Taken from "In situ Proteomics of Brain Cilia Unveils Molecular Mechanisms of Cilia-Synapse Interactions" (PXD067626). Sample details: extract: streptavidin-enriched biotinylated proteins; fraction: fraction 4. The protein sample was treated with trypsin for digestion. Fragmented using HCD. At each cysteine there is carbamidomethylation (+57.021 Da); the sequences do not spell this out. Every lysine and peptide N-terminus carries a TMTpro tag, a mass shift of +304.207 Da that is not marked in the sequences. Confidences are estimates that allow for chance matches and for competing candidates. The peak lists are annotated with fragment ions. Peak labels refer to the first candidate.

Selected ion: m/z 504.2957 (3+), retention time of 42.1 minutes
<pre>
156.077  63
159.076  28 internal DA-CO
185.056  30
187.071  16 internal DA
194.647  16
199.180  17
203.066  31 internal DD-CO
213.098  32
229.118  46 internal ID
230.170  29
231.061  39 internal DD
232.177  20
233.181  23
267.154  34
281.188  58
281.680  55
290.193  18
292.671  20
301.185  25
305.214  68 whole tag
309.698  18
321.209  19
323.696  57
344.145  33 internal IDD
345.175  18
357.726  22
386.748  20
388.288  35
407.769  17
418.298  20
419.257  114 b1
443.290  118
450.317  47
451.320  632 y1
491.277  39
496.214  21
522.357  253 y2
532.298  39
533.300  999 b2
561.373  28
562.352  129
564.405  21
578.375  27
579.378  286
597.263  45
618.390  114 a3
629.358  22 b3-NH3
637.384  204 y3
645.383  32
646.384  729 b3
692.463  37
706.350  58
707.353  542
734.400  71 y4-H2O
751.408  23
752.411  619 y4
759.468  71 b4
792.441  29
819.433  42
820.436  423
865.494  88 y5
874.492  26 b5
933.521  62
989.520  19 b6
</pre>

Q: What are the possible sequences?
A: NNLIDDAK
Assignment confidence: firm
Probably mixed in: GETDLIQK (3+), giving b2 491.277, y2 579.378, y3 692.463, b4 707.353, b5 820.436, b6 933.521